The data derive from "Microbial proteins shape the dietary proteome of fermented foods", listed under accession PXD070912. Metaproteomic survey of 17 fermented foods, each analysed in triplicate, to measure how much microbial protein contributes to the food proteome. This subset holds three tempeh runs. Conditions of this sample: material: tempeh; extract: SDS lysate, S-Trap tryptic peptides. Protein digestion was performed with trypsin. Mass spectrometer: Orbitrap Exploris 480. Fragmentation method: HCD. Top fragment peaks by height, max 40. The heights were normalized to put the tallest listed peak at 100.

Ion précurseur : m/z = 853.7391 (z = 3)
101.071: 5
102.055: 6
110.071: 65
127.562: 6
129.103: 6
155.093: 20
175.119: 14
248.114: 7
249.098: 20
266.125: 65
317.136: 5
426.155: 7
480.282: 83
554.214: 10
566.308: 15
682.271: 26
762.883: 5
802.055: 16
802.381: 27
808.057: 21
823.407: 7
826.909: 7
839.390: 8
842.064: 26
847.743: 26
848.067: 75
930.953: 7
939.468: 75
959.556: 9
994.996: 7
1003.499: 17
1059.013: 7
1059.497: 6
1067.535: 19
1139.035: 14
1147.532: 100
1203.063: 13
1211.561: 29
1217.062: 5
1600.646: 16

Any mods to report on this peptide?
Yes. Reportable: carbamidomethylation on C3 and carbamidomethylation on C17.

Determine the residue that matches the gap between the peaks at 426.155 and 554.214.
The step is 128.059; glutamine (Q) has residue mass 128.059 and matches it.

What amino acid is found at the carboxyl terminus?
Arginine, symbol R.

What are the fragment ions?
y1 175.119, y7 959.556, y7++ 480.282, y9++ 566.308, y12++ 762.883, y13++ 826.909, y15++ 939.468, y16++ 1003.499, y17++ 1067.535, y18++ 1147.532, y19++ 1211.561, b2 266.125, b3 426.155, b4 554.214, b5 682.271, b13 1600.646, y15-NH3++ 930.953, y17-NH3++ 1059.013, y18-NH3++ 1139.035, y19-NH3++ 1203.063, b2-H2O 248.114, b2-NH3 249.098, prec-NH3+++ 848.067, Imm-Q 101.071, Imm-E 102.055, Imm-H 110.071

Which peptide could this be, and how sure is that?
* HQC(+57.02)QQPQQYTEGDKRVC(+57.02)LQR (confidence 0.99)

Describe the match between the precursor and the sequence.
Against the calculated m/z of 853.7362, the error is +3.4 ppm.

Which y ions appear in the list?
y1, y7, y9, y12, y13, y15, y16, y17, y18 and y19.